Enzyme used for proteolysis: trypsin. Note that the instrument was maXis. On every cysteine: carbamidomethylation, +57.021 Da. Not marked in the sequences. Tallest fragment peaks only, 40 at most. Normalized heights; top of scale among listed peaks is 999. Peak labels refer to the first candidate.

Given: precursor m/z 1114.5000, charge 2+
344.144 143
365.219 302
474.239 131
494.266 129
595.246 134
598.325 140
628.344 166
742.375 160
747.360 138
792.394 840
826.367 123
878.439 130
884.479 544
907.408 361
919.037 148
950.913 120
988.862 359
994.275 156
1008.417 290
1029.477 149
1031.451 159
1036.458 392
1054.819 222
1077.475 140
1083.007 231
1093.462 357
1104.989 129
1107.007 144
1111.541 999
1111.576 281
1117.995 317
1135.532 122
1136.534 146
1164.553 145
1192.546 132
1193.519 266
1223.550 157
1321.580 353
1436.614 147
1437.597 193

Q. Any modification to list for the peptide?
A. Yes - oxidation on M4.

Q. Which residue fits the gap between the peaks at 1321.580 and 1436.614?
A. Observed difference: 115.034. Matching residue: aspartate (D). Residue mass: 115.027.

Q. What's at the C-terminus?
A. It is lysine (K).

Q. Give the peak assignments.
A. [(365.219, "y3"), (494.266, "y4"), (792.394, "y7"), (907.408, "y8"), (1036.458, "y9"), (1135.532, "y10"), (1008.417, "y16++"), (474.239, "b4"), (747.360, "b6"), (1093.462, "b8"), (1192.546, "b9"), (1321.580, "b10"), (1436.614, "b11"), (1136.534, "y10 isotope")]

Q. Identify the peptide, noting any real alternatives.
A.
- VLNM(+15.99)LCCWVEDPNSEAFK (99%)

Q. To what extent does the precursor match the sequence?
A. The computed m/z is 1114.4947; the error is therefore +4.8 ppm.

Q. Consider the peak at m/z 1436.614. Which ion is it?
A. The peak at m/z 1436.614 is the ion b11, which here means the first 11 residues (VLNMLCCWVED), charge 1+.

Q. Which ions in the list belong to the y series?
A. y3, y4, y7, y8, y9, y10 and y16.

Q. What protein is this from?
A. Cycloartenol synthase (CAS1, P38605), residues 371 to 388 (shared; other genes: 3).